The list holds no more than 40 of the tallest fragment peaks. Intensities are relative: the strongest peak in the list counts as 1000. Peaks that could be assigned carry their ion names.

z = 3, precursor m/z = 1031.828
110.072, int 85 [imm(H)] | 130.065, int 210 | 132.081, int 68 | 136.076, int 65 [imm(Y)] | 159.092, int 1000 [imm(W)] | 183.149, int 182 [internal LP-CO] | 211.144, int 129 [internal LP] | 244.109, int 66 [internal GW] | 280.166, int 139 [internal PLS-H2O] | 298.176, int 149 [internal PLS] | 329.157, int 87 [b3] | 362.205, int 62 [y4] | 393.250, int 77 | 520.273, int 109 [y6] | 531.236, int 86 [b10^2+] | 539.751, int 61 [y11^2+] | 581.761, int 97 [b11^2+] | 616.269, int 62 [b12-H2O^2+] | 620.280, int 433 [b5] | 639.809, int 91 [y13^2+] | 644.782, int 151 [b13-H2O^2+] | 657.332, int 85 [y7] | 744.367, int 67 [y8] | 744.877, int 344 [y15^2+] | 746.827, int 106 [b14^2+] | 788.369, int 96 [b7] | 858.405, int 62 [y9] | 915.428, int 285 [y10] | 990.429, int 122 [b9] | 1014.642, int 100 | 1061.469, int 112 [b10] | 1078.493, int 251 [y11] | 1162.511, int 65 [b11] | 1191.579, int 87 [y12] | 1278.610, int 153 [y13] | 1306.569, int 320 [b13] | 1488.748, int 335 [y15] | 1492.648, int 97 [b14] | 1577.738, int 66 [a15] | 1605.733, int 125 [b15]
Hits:
- RGDYQPASDATSGWLPLSLYGNSHSAGSAK (0.99)
Modifications: none
Molecular formula: C134H201N39O46
Backbone bonds with an ion: 18 of 29
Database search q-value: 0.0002

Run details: Protein digestion was performed with trypsin. The spectra come from Q Exactive HF, and fragmentation was by HCD.